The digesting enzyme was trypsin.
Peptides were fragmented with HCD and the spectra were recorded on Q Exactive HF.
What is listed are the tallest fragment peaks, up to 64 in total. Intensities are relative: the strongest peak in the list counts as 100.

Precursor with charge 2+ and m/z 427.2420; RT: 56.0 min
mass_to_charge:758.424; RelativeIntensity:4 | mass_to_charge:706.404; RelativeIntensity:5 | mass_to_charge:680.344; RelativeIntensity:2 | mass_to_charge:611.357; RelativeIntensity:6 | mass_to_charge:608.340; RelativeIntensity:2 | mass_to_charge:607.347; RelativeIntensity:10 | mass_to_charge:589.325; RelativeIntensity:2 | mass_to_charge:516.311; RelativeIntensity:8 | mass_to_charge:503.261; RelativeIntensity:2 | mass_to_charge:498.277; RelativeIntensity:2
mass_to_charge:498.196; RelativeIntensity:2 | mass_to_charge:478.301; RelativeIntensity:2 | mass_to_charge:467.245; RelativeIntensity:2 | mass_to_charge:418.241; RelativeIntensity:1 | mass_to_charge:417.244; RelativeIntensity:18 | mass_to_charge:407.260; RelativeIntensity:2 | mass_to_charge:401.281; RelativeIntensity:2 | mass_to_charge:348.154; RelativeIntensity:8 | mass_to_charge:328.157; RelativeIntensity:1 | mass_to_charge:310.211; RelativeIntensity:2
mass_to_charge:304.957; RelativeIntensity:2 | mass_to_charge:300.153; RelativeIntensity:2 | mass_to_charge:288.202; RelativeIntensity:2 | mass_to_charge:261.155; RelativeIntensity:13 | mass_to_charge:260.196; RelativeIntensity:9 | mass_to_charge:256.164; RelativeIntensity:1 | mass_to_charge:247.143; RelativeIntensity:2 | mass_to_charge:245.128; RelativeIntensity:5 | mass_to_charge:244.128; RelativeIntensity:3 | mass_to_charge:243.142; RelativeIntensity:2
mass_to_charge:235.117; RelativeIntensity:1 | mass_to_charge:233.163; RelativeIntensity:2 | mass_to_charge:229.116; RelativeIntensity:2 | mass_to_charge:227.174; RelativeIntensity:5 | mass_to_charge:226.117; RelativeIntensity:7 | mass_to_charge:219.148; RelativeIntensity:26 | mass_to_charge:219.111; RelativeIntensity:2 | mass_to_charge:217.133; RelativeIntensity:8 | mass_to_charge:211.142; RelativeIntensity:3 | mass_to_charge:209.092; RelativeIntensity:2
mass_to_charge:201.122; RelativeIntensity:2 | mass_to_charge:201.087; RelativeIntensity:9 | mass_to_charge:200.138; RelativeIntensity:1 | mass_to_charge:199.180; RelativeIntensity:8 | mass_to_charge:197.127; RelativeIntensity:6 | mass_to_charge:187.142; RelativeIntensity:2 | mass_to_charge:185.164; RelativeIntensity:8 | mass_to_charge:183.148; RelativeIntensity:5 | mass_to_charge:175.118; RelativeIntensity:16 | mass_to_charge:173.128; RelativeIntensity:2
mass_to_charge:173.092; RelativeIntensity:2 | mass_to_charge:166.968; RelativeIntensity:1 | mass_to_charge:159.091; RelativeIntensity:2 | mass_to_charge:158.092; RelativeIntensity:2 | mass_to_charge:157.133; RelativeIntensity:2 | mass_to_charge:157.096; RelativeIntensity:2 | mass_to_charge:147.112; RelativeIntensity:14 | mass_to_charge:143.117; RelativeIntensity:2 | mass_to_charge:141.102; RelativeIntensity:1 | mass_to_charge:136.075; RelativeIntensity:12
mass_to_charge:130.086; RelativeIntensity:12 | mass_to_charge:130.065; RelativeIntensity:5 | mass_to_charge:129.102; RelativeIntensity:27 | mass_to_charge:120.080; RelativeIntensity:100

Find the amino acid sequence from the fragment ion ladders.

The precursor ion at m/z 427.2420 carries charge 2+, so its neutral mass is 852.469 Da.

The y ions, taken from the C-terminus, build up from water plus a proton (19.018):
y1 147.112: +128.094 = K
y2 260.196: +113.084 = L/I
y3 407.260: +147.064 = F
y4 478.301: +71.041 = A
y5 607.347: +129.046 = E
y6 706.404: +99.057 = V
What is left from the last y ion to MH+: 147.07 = F

The assignment is FVEAFLK, and calculation gives its mass as 852.475 Da. Note that the steps do not separate L from I.

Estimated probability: 99%
Interpreted peaks:
120.08 → F immonium
129.10 → y(1)-H2O
130.09 → y(1)-NH3
147.11 → y(1)
173.09 → internal EA-CO
201.09 → internal EA
201.12 → internal VE-CO
219.11 → internal AF
219.15 → a(2)
229.12 → internal VE
247.14 → b(2)
260.20 → y(2)
300.15 → internal VEA
348.15 → internal EAF
407.26 → y(3)
418.24 → parent-H2O 2+
478.30 → y(4)
589.33 → y(5)-H2O
607.35 → y(5)
706.40 → y(6)